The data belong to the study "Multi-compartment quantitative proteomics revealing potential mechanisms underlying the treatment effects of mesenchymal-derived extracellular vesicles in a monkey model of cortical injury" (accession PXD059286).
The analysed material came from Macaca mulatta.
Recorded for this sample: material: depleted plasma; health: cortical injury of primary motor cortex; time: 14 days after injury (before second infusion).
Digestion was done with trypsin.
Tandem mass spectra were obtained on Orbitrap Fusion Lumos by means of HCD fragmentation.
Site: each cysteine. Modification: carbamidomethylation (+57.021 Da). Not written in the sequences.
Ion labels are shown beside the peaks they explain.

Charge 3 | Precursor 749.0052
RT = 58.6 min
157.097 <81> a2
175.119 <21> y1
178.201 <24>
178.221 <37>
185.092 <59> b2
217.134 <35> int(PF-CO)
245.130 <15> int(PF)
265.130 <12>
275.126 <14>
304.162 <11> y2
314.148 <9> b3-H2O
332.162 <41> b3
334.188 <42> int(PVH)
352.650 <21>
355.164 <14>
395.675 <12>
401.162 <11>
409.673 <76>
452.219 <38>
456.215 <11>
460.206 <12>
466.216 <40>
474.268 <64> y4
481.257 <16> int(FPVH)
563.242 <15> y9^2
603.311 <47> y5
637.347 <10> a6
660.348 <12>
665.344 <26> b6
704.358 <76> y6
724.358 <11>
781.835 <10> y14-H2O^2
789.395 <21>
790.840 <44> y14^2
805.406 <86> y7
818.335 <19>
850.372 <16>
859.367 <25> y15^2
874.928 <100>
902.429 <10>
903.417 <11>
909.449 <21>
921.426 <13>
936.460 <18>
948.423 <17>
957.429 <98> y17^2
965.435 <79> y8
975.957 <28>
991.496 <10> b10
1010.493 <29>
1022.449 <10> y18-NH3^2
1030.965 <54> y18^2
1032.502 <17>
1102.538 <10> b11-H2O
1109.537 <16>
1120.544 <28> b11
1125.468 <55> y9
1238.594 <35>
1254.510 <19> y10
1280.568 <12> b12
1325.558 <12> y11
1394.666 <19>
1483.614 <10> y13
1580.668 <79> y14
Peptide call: SPFPVHPGTAECCTTEGLER
Estimated confidence: 0.99
Alternatives: none
Modifications: only the fixed ones
Elemental formula: C94H145N27O33S2
Calculated mass: 2243.9940 Da
Error: -0.1 ppm
Backbone bonds with an ion: 15 of 19
Protein match: Vitamin D-binding protein (GC, F6WR51)
Protein positions: 116-135
Species: Macaca mulatta
Measured neutral mass: 2243.994 Da
Specificity: one end was not made by the enzyme
Order not fixed by the main ion series: S1-P2, P4-V5, G8-T9, G17-L18